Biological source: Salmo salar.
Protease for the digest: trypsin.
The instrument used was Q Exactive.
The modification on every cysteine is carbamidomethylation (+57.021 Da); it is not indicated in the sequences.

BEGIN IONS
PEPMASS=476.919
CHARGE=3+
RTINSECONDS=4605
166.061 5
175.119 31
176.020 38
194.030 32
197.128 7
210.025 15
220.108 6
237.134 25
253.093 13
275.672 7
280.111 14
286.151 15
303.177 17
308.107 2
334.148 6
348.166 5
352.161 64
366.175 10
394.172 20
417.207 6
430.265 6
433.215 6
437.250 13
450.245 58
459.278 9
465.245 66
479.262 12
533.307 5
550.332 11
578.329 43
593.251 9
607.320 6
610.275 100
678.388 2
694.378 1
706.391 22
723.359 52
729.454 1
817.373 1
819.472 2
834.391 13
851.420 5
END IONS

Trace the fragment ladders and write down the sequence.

The precursor is at m/z 476.919, its charge is 3+, and its neutral mass is 1427.735 Da.

y series, C-terminal end first, starting from the mass of water plus a proton (19.018):
y1 175.119: +156.101 = R
y2 303.177: +128.058 = Q
y3 450.245: +147.068 = F
y4 610.275: +160.030 = C(+57.02)
y5 723.359: +113.084 = L/I
y6 851.420: +128.061 = Q
Whole peptide (MH+) minus the last y ion: 577.32 = residues left unassigned

b series (read from the N-terminus; start 1.007, a proton):
b2 237.134: +236.127 = possibly H + V (order not shown)
b3 352.161: +115.027 = D
b4 465.245: +113.084 = L/I
b5 578.329: +113.084 = L/I
b6 706.391: +128.062 = Q
b7 819.472: +113.081 = L/I

Partial sequence: {236.127}DLLQLCFQR. L is written for L/I.

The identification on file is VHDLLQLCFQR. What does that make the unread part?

- VH: calculated 236.127, observed 236.127
The whole peptide comes to 1427.734 Da, against 1427.735 measured.

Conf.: 99%
Peak labels: 175.119 y(1); 303.177 y(2); 450.245 y(3); 610.275 y(4); 723.359 y(5); 851.420 y(6); 237.134 b(2); 352.161 b(3); 465.245 b(4); 578.329 b(5); 706.391 b(6); 819.472 b(7); 286.151 y(2)-NH3; 433.215 y(3)-NH3; 593.251 y(4)-NH3; 834.391 y(6)-NH3; 334.148 b(3)-H2O; 437.250 a(4); 550.332 a(5); 678.388 a(6); 253.093 HD internal; 280.111 CF-CO internal; 308.107 CF internal; 366.175 HDL internal; 479.262 HDLL internal